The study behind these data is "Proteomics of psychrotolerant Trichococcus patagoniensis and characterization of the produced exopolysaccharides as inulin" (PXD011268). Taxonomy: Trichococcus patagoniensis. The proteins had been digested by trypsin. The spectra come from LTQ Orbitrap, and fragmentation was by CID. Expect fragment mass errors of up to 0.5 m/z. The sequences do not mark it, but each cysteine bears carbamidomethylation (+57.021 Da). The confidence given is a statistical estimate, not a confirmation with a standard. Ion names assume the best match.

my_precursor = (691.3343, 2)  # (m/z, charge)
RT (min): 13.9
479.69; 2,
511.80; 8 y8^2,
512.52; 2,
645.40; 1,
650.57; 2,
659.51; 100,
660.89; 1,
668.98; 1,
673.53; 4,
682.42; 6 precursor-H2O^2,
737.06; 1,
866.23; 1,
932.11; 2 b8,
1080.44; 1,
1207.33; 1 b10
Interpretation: MIDRESSLM(+15.99)QR (confidence 0.90)
Mods: oxidation on M9
Chemical formula: C54H96N18O20S2
Calculated mass: 1380.6490 Da
Matched intensity: 13%
Protein's organism: Trichococcus patagoniensis
Order taken from the database: M1-D3, R4-L8, M9-Q10